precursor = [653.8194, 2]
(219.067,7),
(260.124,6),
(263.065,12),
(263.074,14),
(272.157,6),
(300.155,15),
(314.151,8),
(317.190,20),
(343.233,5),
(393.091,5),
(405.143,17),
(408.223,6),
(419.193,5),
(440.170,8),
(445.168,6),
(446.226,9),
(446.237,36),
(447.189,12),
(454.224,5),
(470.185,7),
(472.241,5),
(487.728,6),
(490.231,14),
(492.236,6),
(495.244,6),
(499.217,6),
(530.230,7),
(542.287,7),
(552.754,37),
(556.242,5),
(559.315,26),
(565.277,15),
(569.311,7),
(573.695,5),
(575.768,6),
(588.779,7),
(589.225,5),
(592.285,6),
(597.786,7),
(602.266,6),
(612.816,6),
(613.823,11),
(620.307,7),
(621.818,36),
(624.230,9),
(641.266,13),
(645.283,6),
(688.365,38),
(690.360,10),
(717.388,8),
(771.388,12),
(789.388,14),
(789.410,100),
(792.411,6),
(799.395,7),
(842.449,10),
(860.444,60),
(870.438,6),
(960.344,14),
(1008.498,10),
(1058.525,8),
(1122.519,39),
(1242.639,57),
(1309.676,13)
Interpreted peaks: a3 at 272.157; b3 at 300.155; y3 at 317.190; ADM[+15.9949]A internal at 405.143; a4 at 419.193; y4 at 446.237; b4 at 447.189; y9-H2O++ at 495.244; y5-NH3 at 542.287; y10-H2O++ at 552.754; y5 at 559.315; prec-CH4SO++ at 621.818; y6 at 688.365; y7-H2O at 771.388; y7 at 789.410; y8-H2O at 842.449; y8 at 860.444; y10 at 1122.519
Proposed sequence: LADM[+15.9949]ATELEAAR
Confidence: 99%
PTMs: oxidation on M4
Molecular formula: C53H91N15O21S
Error: +0.6 ppm
Matched intensity: 54%
Bonds covered: 8 of 11
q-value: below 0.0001
Protein: Acyl-CoA dehydrogenase, short-chain specific (CCNA_01412, A0A0H3C6G8)
Taxon: Caulobacter vibrioides

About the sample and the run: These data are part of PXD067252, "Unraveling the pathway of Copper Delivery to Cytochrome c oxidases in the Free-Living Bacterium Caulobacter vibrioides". This sample is of Caulobacter vibrioides NA1000 origin. The study examines how Caulobacter vibrioides delivers copper to its aa3-type and cbb3-type cytochrome c oxidases, including the roles of the FixI ATPase, the PccA chaperone, CtaG and the outer membrane receptor TccA. Label-free proteomics compared whole-cell proteomes of wild type and Cu-trafficking or oxidase mutants, and of cells grown aerobically or microaerobically in PYE medium. Digestion protease: trypsin. Analysis was carried out on timsTOF Pro.